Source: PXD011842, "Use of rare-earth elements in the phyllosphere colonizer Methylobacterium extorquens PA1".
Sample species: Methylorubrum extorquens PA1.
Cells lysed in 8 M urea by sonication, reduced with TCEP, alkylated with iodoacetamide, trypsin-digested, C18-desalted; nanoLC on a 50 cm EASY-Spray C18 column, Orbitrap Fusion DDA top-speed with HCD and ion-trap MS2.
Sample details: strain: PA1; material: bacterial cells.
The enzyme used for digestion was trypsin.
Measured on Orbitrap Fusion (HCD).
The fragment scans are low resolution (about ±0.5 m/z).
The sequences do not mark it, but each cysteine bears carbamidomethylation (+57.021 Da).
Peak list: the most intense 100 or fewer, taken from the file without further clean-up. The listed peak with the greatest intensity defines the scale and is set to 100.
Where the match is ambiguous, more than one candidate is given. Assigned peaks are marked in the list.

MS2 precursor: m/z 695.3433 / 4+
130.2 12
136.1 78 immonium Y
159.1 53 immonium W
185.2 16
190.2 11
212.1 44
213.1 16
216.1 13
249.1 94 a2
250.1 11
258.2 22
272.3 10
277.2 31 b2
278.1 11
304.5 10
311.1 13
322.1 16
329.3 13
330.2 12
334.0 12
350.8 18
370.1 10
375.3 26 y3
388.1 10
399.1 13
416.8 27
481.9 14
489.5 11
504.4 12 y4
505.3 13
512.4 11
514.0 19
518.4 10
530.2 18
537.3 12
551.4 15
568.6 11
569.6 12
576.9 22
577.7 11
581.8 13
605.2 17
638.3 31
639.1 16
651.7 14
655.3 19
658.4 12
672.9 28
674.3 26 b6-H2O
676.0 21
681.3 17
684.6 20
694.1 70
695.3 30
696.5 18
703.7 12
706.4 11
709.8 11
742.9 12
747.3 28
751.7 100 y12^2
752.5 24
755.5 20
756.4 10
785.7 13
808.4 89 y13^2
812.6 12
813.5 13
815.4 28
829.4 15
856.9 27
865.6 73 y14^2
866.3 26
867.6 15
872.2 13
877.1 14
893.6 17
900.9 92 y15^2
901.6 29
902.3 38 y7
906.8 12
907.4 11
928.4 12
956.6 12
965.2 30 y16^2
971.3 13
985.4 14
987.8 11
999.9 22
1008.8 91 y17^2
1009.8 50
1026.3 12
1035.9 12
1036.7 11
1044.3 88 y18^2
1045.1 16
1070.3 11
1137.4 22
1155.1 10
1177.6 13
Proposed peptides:
- IYGTAWASQADLDAYLHRLEEAER	99%
Modified residues: none | Molecular formula: C123H184N34O40 | Precursor error: +1.1 ppm | Matched intensity: 39% | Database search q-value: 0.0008 | Protein match: Threonine--tRNA ligase (thrS, A0A2N9AS65) | Measured neutral mass: 2777.344 Da